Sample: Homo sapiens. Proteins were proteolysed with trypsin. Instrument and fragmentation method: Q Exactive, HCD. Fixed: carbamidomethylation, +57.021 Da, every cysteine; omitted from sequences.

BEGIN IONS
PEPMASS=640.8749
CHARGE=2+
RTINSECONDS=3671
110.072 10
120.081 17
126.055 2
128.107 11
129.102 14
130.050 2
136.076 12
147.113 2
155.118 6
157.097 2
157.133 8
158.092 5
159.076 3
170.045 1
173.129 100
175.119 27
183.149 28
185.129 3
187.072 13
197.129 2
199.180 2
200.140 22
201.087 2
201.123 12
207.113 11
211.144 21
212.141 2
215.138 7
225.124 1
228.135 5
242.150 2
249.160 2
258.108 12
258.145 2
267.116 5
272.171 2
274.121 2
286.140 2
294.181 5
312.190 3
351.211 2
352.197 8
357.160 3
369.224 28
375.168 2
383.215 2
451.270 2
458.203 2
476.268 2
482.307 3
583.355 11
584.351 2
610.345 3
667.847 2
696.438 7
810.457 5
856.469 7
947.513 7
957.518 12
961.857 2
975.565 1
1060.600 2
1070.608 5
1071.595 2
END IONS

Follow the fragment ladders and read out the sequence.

Precursor m/z 640.8749 at 2+ works out to 1279.735 Da neutral mass.

y series (read from the C-terminus; start 19.018, water plus a proton):
y1 175.119: +156.101 = R
y2 272.171: +97.052 = P
y3 369.224: +97.053 = P
y4 482.307: +113.083 = L/I
y5 583.355: +101.048 = T
y6 696.438: +113.083 = L/I
y7 856.469: +160.031 = C(+57.02)
y8 957.518: +101.049 = T
y9 1070.608: +113.090 = L/I
The gap from the last y ion to the whole peptide (MH+) is 210.13, which corresponds to a mass that would fit L/I + P

These singly charged ions give only part of the sequence: <gap 210.13>LTCLTLPPR. I and L are not distinguished.

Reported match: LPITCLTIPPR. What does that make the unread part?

LP accounts for the 210.13 gap (calc. 210.137).
Calculated mass 1279.732 Da; observed 1279.735 Da.

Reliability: 0.99
Assigned peaks:
y1-NH3 158.092
y1 175.119
a2 183.149
b2 211.144
y2 272.171
int(PIT-H2O) 294.181
int(PIT) 312.190
y3-H2O 351.211
y3-NH3 352.197
int(ITC-H2O) 357.160
y3 369.224
int(ITC) 375.168
y4 482.307
y5 583.355
y6 696.438
y7 856.469
y8 957.518
y9 1070.608
Looks chimeric with: SIGEAIQYLHSINIAHR [z=3] - b2 201.123, b3 258.145, y3 383.215, y5 610.345, y7 810.457, y8 947.513, y9 1060.600